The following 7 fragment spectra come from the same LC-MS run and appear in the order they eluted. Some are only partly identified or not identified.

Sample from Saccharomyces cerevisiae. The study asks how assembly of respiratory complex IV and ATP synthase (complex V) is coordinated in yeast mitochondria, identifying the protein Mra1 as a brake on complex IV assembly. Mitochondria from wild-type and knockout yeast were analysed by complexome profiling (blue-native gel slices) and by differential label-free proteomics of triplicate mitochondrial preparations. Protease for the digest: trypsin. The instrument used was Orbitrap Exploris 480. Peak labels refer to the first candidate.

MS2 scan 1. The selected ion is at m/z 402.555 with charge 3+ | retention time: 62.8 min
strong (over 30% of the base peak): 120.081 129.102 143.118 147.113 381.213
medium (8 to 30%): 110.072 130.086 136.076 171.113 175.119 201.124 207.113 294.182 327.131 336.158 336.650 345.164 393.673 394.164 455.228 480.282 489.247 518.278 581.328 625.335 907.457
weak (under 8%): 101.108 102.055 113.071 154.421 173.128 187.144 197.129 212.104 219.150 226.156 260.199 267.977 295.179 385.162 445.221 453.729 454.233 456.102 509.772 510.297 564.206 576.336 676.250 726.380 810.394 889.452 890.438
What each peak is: {"101.108": "K immonium", "120.081": "F immonium", "129.102": "y(1)-H2O", "130.086": "y(1)-NH3", "143.118": "a(2)", "147.113": "y(1)", "171.113": "b(2)", "173.128": "int. TV-CO", "201.124": "int. TV", "212.104": "int. PN", "226.156": "int. KP", "294.182": "y(2)", "327.131": "int. PND", "381.213": "y(3)", "445.221": "y(8)-H2O^2", "454.233": "y(8)^2", "455.228": "int. KPND", "480.282": "y(4)", "509.772": "y(9)-NH3^2", "510.297": "b(5)", "518.278": "y(9)^2", "581.328": "y(5)", "625.335": "b(6)", "726.380": "b(7)", "810.394": "y(7)", "889.452": "y(8)-H2O", "890.438": "y(8)-NH3", "907.457": "y(8)"}
Best hit: GLKPNDTVSFK
Estimated confidence: 0.99
Bonds covered: 9 of 10; Protein: NADH-cytochrome b5 reductase 2 (MCR1, P36060)

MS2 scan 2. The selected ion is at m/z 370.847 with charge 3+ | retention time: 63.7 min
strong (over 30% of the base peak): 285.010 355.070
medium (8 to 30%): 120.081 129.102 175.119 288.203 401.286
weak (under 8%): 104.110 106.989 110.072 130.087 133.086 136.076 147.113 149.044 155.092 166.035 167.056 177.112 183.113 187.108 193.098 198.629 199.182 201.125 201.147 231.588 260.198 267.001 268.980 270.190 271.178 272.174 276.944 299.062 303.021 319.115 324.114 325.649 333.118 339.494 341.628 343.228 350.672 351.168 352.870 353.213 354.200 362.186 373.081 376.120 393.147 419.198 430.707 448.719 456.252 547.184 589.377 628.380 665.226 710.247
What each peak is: {"110.072": "H immonium", "136.076": "Y immonium", "175.119": "y(1)", "201.147": "y(3)^2", "270.190": "y(2)-H2O", "271.178": "y(2)-NH3", "288.203": "y(2)", "376.120": "b(3)", "401.286": "y(3)", "547.184": "b(5)", "710.247": "b(6)"}
Best hit: DVHNGYILR plus an aluminium ion in place of three protons (+23.958 Da), site not determined
Estimated confidence: 0.60

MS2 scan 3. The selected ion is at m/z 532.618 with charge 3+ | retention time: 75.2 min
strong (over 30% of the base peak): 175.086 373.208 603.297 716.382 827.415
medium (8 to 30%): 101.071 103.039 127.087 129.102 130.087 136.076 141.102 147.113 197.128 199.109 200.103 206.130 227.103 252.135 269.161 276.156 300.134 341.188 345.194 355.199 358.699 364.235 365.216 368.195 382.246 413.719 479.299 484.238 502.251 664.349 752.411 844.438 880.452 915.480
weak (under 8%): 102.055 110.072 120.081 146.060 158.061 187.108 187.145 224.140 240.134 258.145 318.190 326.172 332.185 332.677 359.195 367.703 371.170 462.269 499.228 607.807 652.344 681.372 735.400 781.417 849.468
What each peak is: {"101.071": "Q immonium", "102.055": "E immonium", "129.102": "y(1)-H2O", "130.087": "y(1)-NH3", "147.113": "y(1)", "187.108": "y(3)^2", "199.109": "int. EP-CO", "200.103": "int. AQ", "227.103": "int. EP", "258.145": "y(2)-H2O", "276.156": "y(2)", "332.185": "b(5)-H2O^2", "332.677": "b(5)-NH3^2", "341.188": "b(5)^2", "355.199": "y(3)-H2O", "358.699": "y(6)^2", "367.703": "b(6)-H2O^2", "368.195": "b(6)-NH3^2", "373.208": "y(3)", "413.719": "y(7)-H2O^2", "484.238": "y(4)-H2O", "502.251": "y(4)", "603.297": "y(5)", "652.344": "b(11)-NH3^2", "664.349": "b(5)-NH3", "681.372": "b(5)", "716.382": "y(6)", "752.411": "b(6)", "827.415": "y(7)-NH3", "844.438": "y(7)", "915.480": "y(8)"}
Best hit: (+27.99)-QKLPWAQLTEPEK
Estimated confidence: 0.45
Not ruled out: QK(+27.99)LPWAQLTEPEK, 0.25
Localization is not certain.

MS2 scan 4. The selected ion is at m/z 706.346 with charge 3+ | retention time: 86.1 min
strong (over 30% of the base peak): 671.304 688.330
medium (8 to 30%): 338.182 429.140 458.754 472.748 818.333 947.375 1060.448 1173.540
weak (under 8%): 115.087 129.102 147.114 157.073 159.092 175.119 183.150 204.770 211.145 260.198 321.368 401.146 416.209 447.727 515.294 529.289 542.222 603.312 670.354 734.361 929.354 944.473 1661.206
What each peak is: {"175.119": "y(1)", "338.182": "y(2)", "416.209": "b(7)^2", "472.748": "b(8)^2", "529.289": "b(9)^2", "670.354": "b(6)-CH4SO", "734.361": "b(6)", "818.333": "y(6)", "929.354": "y(7)-H2O", "947.375": "y(7)", "1060.448": "y(8)", "1173.540": "y(9)"}
Best hit: KGTM(+15.99)K(+57.02)DPIIIESYDDYR
Estimated confidence: 0.60
Not ruled out: K(+57.02)GTM(+15.99)KDPIIIESYDDYR, 0.05
Localization is not certain.

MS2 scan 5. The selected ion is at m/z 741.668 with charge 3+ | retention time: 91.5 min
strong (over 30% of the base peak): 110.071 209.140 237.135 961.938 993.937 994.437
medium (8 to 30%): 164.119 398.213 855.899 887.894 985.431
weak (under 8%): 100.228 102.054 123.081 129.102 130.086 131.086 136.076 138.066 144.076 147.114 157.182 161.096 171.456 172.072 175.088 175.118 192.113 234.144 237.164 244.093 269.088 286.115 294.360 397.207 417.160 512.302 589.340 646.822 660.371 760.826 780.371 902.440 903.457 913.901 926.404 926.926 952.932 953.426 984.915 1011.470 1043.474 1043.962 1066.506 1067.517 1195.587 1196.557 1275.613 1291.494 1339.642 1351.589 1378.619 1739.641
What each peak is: no ion series assigned
Best hit: unidentified

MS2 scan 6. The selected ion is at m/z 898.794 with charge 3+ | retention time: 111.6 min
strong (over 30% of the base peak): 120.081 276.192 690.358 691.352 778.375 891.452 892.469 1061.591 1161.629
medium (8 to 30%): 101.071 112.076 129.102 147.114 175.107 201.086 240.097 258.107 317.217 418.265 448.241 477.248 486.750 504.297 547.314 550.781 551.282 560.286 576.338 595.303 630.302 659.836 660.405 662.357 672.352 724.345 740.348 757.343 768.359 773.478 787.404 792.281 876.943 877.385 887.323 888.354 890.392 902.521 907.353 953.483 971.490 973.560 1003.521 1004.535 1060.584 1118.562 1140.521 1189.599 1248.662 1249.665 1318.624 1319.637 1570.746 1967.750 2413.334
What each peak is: {"101.071": "Q immonium", "120.081": "F immonium", "129.102": "a(1)", "147.114": "y(1)", "201.086": "int. AE", "240.097": "int. EQ-H2O", "258.107": "int. EQ", "317.217": "y(3)", "418.265": "y(4)", "477.248": "b(9)-H2O^2", "504.297": "b(4)", "547.314": "y(5)", "550.781": "b(10)-H2O^2", "551.282": "b(10)-NH3^2", "595.303": "b(11)^2", "659.836": "b(12)^2", "660.405": "y(6)", "662.357": "a(6)", "672.352": "b(6)-H2O", "690.358": "b(6)", "773.478": "y(7)", "787.404": "b(7)", "902.521": "y(8)", "953.483": "b(9)-H2O", "971.490": "b(9)", "973.560": "y(9)", "1060.584": "y(10)", "1061.591": "y(10) isotope", "1118.562": "b(10)", "1161.629": "y(11)", "1189.599": "b(11)", "1248.662": "y(12)", "1249.665": "y(12) isotope", "1318.624": "b(12)", "1319.637": "b(12) isotope"}
Best hit: K(+27.99)PIHADPPSFAEQSTSAEILETGIK
Estimated confidence: 0.80
Not ruled out: (+27.99)-KPIHADPPSFAEQSTSAEILETGIK, 0.05
Localization is not certain.
Protein: ATP synthase subunit beta, mitochondrial (ATP2, P00830)

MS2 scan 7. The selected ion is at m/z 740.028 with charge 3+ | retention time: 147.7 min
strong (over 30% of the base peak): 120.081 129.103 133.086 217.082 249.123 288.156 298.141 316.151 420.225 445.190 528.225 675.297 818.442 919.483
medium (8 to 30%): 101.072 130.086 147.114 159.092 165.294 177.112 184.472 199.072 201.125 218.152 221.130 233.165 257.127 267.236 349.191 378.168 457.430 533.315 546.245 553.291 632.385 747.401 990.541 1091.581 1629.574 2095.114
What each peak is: {"120.081": "F immonium", "129.103": "y(1)-H2O", "130.086": "y(1)-NH3", "147.114": "y(1)", "199.072": "b(2)-H2O", "201.125": "y(2)-NH3", "217.082": "b(2)", "218.152": "y(2)", "221.130": "int. TF-CO", "249.123": "int. TF", "288.156": "a(3)", "298.141": "b(3)-H2O", "316.151": "b(3)", "349.191": "y(3)", "378.168": "int. ETF", "420.225": "y(4)", "445.190": "b(4)", "528.225": "b(5)-H2O", "533.315": "y(5)", "546.245": "b(5)", "632.385": "y(6)", "675.297": "b(6)-H2O", "747.401": "y(7)", "818.442": "y(8)", "919.483": "y(9)", "990.541": "y(10)", "1091.581": "y(11)"}
Best hit: (+27.99)-STVETFISSM(+15.99)TATADVLAMAK
Estimated confidence: 0.85
Bonds covered: 15 of 20; Protein: Cytochrome b-c1 complex subunit Rieske, mitochondrial (RIP1, P08067)